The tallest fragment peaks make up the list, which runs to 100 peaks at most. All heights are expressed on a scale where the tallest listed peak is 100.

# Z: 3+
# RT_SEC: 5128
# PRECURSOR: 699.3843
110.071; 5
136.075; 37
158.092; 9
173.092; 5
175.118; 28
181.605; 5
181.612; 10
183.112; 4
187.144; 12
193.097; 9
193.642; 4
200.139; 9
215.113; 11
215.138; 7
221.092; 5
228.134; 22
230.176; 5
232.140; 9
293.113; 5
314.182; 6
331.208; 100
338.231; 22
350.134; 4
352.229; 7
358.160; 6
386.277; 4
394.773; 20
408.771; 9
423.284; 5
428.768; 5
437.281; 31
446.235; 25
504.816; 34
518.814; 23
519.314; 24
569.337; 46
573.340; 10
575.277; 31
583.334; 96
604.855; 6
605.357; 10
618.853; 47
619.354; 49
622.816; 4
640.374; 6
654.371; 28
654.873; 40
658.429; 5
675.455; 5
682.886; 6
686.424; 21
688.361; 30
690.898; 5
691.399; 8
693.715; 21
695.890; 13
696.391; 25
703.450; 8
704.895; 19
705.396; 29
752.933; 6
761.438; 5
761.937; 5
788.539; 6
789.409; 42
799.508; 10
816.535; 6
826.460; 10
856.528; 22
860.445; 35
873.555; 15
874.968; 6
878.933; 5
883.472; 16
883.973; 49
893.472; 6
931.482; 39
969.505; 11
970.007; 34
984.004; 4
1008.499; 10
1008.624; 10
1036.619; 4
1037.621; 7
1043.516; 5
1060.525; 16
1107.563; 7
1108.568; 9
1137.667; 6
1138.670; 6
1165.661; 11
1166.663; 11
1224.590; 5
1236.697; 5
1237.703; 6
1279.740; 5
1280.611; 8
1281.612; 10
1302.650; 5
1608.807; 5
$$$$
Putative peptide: (tmt)-RFGLLGYEAATLEDVGR, secure, 99%
PTMs: a TMT 6/10/11-plex tag on the N-terminus
Precursor error: +2.2 ppm
Backbone bonds with an ion: 14 of 16
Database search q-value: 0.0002
Protein: RNA polymerase sigma factor RpoS (rpoS, P13445)
Position in protein: 277-293
Taxon: Escherichia coli
Observed mass: 2095.131 Da
Assigned peaks: 175.118 -> y1; 232.140 -> y2; 331.208 -> y3; 446.235 -> y4; 575.277 -> y5; 688.361 -> y6; 789.409 -> y7; 860.445 -> y8; 931.482 -> y9; 1060.525 -> y10; 1280.611 -> y12; 386.277 -> b1; 193.642 -> b1 2+; 703.450 -> b4; 352.229 -> b4 2+; 816.535 -> b5; 408.771 -> b5 2+; 873.555 -> b6; 437.281 -> b6 2+; 1036.619 -> b7; 518.814 -> b7 2+; 1165.661 -> b8; 583.334 -> b8 2+; 1236.697 -> b9; 618.853 -> b9 2+; 654.371 -> b10 2+; 704.895 -> b11 2+; 761.438 -> b12 2+; 883.472 -> b14 2+; 158.092 -> y1-NH3; 215.113 -> y2-NH3; 314.182 -> y3-NH3; 1043.516 -> y10-NH3; 573.340 -> b3-NH3; 686.424 -> b4-NH3; 799.508 -> b5-NH3; 856.528 -> b6-NH3; 428.768 -> b6-NH3 2+; 695.890 -> b11-H2O 2+; 696.391 -> b11-NH3 2+; 752.933 -> b12-NH3 2+; 874.968 -> b14-NH3 2+; 675.455 -> a4; 788.539 -> a5; 1008.624 -> a7; 1137.667 -> a8; 693.715 -> precursor-NH3 3+; 173.092 -> int AT; 187.144 -> int TL-CO; 193.097 -> int GY-CO; 215.138 -> int TL; 221.092 -> int GY; 293.113 -> int YE; 350.134 -> int GYE; 358.160 -> int LED; 136.075 -> imm(Y); 519.314 -> b7 2+ M+1; 619.354 -> b9 2+ M+1; 654.873 -> b10 2+ M+1; 705.396 -> b11 2+ M+1; 761.937 -> b12 2+ M+1; 1138.670 -> a8 M+1; 1166.663 -> b8 M+1; 1237.703 -> b9 M+1; 1281.612 -> y12 M+1

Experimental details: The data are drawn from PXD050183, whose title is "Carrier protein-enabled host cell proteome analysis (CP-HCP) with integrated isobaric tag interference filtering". The biological material was derived from Escherichia coli. Conditions of this sample: strain: DH5-alpha; material: cell lysate digest; medium: LB broth. Protein cleavage by trypsin. The fragmentation method was HCD, and the measurements were made on Orbitrap Fusion.